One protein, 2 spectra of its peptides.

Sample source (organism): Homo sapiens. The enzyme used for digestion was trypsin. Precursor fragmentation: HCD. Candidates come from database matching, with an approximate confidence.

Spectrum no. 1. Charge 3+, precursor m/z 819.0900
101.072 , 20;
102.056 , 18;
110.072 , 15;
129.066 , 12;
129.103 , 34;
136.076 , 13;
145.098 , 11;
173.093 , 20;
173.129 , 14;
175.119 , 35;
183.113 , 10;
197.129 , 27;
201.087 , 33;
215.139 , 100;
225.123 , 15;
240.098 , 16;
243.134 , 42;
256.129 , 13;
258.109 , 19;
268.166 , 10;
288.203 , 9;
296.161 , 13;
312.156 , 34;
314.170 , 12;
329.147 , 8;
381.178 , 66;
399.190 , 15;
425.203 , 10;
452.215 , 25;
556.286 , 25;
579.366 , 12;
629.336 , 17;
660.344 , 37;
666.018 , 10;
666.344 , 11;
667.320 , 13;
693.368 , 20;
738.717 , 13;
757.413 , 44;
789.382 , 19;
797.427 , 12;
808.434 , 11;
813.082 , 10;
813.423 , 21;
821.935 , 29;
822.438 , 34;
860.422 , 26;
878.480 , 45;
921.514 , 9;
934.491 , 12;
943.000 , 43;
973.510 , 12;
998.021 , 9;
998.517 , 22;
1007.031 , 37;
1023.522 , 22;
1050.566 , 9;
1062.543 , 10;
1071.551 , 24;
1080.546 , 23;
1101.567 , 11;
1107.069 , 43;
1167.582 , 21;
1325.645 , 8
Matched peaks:
ion	m/z
y1+ +R	175.119
y6+	660.344
y7+ +E	789.382
y8+ +A	860.422
y9+ +L	973.510
y10+ +Q	1101.567
y11++ +R	629.336
y12++ +Q	693.368
y13++ +K	757.413
y14++ +E	821.935
y15++ +L	878.480
y16++ +E	943.000
y17++ +Q	1007.031
y18++ +E	1071.551
y19++ +A	1107.069
b2+ +EL	243.134
b3+ +A	314.170
y16-NH3++	934.491
y17-H2O++	998.021
y17-NH3++	998.517
y18-H2O++	1062.543
b2-H2O+	225.123
b3-H2O+	296.161
b4-H2O+	425.203
a1+	102.056
a2+	215.139
p-H2O+++	813.082
int(TA-CO)	145.098
int(TA)	173.093
int(AE)	201.087
int(EQ-H2O)	240.098
int(EQ)	258.109
int(AEQ)	329.147
Imm-Q	101.072
p-H2O+++ M+1	813.423
y14++ M+1	822.438
Candidate peptides:
#1 ELAEQELEKQRQLAEGTAQQR: 99%

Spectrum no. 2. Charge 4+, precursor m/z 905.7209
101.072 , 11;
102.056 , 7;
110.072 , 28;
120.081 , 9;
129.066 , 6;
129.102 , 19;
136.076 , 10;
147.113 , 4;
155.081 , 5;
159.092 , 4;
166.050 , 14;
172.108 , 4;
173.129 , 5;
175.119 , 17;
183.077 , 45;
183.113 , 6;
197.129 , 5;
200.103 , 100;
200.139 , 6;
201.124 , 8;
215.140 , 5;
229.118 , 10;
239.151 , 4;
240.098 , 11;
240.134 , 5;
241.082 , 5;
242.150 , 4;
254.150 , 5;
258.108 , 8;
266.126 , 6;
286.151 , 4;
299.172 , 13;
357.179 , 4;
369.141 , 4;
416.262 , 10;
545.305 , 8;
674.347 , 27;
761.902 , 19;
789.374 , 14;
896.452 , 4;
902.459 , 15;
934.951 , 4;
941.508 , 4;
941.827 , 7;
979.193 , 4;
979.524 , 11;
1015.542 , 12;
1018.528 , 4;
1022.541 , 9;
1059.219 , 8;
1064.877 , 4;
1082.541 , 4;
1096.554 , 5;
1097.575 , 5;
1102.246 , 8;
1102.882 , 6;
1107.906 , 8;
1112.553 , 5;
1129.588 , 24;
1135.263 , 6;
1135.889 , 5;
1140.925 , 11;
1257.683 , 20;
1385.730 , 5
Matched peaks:
ion	m/z
y1+ +R	175.119
y3+ +LQ	416.262
y4+ +E	545.305
y5+ +E	674.347
y6+ +D	789.374
y7+ +L	902.459
y8+ +L	1015.542
y9+ +N	1129.588
y10+ +K	1257.683
y11+ +Q	1385.730
y12++ +H	761.902
y24+++	979.193
y27+++ +EQE	1107.906
y28+++ +V	1140.925
b2+ +AQ	200.103
b3+ +V	299.172
b16++	941.508
y2-NH3+	286.151
y9-NH3+	1112.553
b2-NH3+	183.077
b10-NH3+	1096.554
a2+	172.108
int(LT-H2O)	197.129
int(VE-CO)	201.124
int(LT)	215.140
int(VE)	229.118
int(EQ-H2O)	240.098
int(LQ)	242.150
int(EQ)	258.108
int(HQ)	266.126
int(QVE)	357.179
Imm-Q	101.072
Imm-E	102.056
Imm-H	110.072
y24+++ M+1	979.524
Candidate peptides:
#1 AQVEQELTTLRLQLEETDHQKNLLDEELQR: 99%

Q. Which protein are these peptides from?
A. Plectin (PLEC, Q15149).